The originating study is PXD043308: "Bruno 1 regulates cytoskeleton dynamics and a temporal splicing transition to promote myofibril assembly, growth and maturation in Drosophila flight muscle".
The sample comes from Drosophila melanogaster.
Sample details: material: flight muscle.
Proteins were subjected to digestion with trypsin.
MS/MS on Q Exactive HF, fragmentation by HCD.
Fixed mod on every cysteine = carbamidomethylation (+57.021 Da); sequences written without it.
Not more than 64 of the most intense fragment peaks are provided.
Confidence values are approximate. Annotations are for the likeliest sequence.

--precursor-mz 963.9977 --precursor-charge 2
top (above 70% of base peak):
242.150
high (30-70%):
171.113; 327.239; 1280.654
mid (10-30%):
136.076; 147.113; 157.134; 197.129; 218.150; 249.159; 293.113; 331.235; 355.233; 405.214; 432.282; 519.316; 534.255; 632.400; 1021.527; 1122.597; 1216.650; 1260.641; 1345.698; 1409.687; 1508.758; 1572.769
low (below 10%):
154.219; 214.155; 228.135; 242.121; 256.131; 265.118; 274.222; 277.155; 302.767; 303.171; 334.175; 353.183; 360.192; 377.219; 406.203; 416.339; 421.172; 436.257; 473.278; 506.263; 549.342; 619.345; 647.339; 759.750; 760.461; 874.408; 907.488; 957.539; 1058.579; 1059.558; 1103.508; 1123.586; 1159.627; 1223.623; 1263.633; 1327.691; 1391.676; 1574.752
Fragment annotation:
ion	m/z
y1 +K	147.113
y2 +A	218.150
y3 +I	331.235
y4 +T	432.282
y5 +S	519.316
y6 +L	632.400
y7 +Q	760.461
y8 +M(ox)	907.488
y9 +N	1021.527
y10 +T	1122.597
y11 +T	1223.623
y12 +G	1280.654
y13 +E	1409.687
y14 +Y	1572.769
b2 +IG	171.113
b3 +A	242.150
b4 +I	355.233
b6 +YE	647.339
y9-CH4SO	957.539
y10-CH4SO	1058.579
y11-CH4SO	1159.627
y12-CH4SO	1216.650
y12-NH3	1263.633
y13-CH4SO	1345.698
y14-CH4SO	1508.758
b13-NH3	1391.676
a3	214.155
a4	327.239
a6	619.345
IY-CO internal	249.159
YE-CO internal	265.118
IY internal	277.155
YE internal	293.113
GAIY internal	405.214
Imm-Y	136.076
Rank 1: IGAIYEGTTNM(ox)QLSTIAK
Posterior probability: 99%
Next best: -
Calculated monoisotopic mass: 1925.9768 Da | Precursor mass error: +2.1 ppm | Bond coverage: 16 of 17